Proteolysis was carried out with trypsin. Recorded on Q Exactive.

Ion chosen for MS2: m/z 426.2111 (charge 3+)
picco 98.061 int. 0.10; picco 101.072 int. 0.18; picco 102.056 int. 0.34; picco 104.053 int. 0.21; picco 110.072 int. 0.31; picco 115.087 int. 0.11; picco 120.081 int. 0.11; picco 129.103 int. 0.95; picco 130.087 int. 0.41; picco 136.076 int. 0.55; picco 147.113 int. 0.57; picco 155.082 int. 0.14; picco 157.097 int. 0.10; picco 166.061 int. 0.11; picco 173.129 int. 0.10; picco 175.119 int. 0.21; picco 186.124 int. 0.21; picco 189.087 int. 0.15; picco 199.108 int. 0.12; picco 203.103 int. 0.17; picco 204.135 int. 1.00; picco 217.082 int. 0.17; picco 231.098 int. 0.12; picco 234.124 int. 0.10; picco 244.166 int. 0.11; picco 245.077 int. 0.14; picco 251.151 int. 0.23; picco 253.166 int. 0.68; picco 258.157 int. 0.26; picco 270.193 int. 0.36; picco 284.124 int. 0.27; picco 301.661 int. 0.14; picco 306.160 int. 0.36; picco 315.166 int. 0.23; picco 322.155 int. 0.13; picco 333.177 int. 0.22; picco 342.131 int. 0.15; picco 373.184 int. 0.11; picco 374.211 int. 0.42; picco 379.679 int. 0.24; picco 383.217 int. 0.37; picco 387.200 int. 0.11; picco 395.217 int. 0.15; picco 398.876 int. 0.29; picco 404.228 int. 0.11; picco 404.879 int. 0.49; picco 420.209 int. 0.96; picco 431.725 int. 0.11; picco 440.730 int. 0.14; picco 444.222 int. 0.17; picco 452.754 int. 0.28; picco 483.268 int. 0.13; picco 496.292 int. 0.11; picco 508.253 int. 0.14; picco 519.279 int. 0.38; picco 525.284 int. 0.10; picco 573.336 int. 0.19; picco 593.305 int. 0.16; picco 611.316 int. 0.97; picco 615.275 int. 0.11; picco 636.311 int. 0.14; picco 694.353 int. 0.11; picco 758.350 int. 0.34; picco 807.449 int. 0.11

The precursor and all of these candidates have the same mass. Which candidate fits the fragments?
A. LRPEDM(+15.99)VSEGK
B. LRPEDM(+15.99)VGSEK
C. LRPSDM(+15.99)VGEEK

Choice A, LRPEDM(+15.99)VSEGK.

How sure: 99%
Ions assigned:
204.135	y2
611.316	b5
420.209	y4
129.103	y1-H2O
253.166	b2-NH3
147.113	y1
404.879	prec-CH4SO+++
130.087	y1-NH3
519.279	y5
306.160	b5++
270.193	b2
758.350	b6
102.056	E immonium
379.679	b6++
315.166	y3-H2O
333.177	y3
175.119	b3-H2O++
186.124	y2-H2O
104.053	M immonium
217.082	int(SE)
593.305	b5-H2O
342.131	int(PED)
189.087	int(SE-CO)
245.077	int(ED)
694.353	b6-CH4SO
496.292	b4